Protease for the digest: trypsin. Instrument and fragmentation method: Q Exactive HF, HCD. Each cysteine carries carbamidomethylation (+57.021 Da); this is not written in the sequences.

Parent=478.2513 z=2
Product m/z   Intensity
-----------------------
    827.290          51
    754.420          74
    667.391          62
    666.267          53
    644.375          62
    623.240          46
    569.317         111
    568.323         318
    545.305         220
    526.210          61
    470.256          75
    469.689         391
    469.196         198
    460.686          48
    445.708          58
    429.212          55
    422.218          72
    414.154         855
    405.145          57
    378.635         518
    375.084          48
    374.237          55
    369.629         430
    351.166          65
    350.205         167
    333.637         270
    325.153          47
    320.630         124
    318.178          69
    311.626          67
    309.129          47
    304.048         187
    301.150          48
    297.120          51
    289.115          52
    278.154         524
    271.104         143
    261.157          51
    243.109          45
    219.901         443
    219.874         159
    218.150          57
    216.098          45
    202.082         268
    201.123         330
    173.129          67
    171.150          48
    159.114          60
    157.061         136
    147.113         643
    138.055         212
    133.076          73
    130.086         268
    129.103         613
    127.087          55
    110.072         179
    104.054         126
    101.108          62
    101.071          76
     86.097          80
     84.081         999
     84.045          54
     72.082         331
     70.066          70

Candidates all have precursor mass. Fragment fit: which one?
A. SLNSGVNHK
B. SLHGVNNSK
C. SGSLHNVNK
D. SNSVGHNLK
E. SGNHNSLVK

D, i.e. SNSVGHNLK. b and y ions with a match: 2 for A, 2 for B, 2 for C, 7 for D and 1 for E.

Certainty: 0.99
Peak annotations: y1 +K = 147.113 | y3 +NL = 374.237 | y5 +GH = 568.323 | y6 +V = 667.391 | y7 +S = 754.420 | b2 +SN = 202.082 | b3 +S = 289.115 | y1-H2O = 129.103 | y1-NH3 = 130.086 | b3-H2O = 271.104 | int(NSV) = 301.150 | int(GHN) = 309.129 | int(GHNL) = 422.218 | immonium V = 72.082 | immonium K-NH3 = 84.081 | immonium L/I = 86.097 | immonium K = 101.108 | immonium H = 110.072